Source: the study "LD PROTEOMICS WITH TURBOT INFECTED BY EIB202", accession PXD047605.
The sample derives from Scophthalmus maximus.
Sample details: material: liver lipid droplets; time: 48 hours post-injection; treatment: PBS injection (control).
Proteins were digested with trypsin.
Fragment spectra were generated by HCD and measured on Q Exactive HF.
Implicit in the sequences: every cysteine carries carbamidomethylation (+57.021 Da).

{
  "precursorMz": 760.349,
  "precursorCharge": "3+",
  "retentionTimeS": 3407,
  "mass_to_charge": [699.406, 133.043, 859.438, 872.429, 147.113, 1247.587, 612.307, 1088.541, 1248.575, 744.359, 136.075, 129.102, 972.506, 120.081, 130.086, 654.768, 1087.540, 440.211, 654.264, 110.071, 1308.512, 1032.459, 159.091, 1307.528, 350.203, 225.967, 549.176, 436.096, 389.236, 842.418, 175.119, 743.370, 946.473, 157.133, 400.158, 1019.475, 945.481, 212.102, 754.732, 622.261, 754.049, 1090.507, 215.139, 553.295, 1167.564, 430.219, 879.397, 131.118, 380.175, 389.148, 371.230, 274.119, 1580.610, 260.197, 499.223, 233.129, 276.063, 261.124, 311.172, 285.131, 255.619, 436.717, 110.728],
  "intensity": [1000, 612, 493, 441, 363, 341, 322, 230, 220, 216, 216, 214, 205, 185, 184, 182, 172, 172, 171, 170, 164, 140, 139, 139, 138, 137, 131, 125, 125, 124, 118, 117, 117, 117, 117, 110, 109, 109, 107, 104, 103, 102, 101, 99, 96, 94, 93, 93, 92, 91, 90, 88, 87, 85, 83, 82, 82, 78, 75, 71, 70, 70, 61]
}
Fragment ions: 147.113 is y1, 260.197 is y2, 389.236 is y3, 699.406 is y6, 350.203 is y6 2+, 859.438 is y7, 430.219 is y7 2+, 972.506 is y8, 1087.540 is y9, 1247.587 is y10, 285.131 is b2, 400.158 is b3, 499.223 is b4, 612.307 is b5, 380.175 is b6 2+, 872.429 is b7, 436.717 is b7 2+, 1032.459 is b8, 1307.528 is b10, 654.264 is b10 2+, 1580.610 is b12, 129.102 is y1-H2O, 130.086 is y1-NH3, 371.230 is y3-H2O, 842.418 is y7-NH3, 212.102 is int PN, 233.129 is int LM(+15.99)-CO, 261.124 is int LM(+15.99), 274.119 is int LC, 276.063 is int CD, 311.172 is int PNV, 389.148 is int CDL, 436.096 is int CCD, 440.211 is int PNVE, 549.176 is int LCCD, 553.295 is int PNVEI, 110.071 is imm(H), 120.081 is imm(F), 133.043 is imm(C(cam)), 654.768 is b10 2+ 13C, 1088.541 is y9 13C
Top candidate: FHDVLM(+15.99)LCCDLCPNVEIK, probability 99%
Calculated monoisotopic mass: 2278.0255 Da; Matched intensity: 74%; Cleavages seen: 14 of 17